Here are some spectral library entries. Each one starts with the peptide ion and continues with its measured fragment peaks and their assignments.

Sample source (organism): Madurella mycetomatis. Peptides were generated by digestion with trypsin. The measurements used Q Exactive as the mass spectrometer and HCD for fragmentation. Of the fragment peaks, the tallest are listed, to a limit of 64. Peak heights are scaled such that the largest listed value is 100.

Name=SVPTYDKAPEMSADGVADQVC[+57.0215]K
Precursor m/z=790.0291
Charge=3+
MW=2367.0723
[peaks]
147.113|13 [y1]
159.077|11 [int. SA]
159.113|95 [a2]
171.113|41 [int. VA]
181.097|13 [int. PT-H2O]
187.071|9 [int. AD]
187.108|16 [b2]
199.108|43 [int. PT]
200.139|10 [int. KA]
226.119|13
227.102|33 [int. PE]
237.122|11
244.092|27 [int. DQ]
244.129|18 [int. DK]
260.107|11 [int. VC[+57.0215]]
289.132|16 [y2-H2O]
290.119|9 [y2-NH3]
307.144|100 [y2]
315.130|17 [int. ADQ]
315.165|11 [int. DKA]
325.152|11 [y5^2+]
343.160|16 [int. DQV]
344.161|18 [int. PTY-H2O]
358.144|14 [int. PEM]
362.173|10 [int. PTY]
380.147|13 [int. TYD]
406.213|32 [y3]
413.223|12
414.199|19 [int. VADQ]
456.316|15
460.225|12
477.198|37 [int. PTYD]
478.224|14
516.262|9 [y4-H2O]
517.248|36 [y4-NH3]
534.272|33 [y4]
560.744|9
579.278|15
586.249|10
605.295|22 [int. PTYDK]
631.241|13 [int. PEMSAD]
649.299|31 [y5]
653.794|10 [b12^2+]
658.319|31
676.326|36 [int. PTYDKA]
702.338|9
710.365|77
720.333|93 [y6]
759.330|11
819.410|10 [y7]
852.111|9
858.387|9
876.427|60 [y8]
903.419|9
973.414|9
991.454|42 [y9]
1062.484|24 [y10]
1120.500|11
1130.209|9
1149.523|25 [y11]
1282.610|11
1412.502|9
1506.654|23 [y14]
1685.613|10
Est. probability: 99%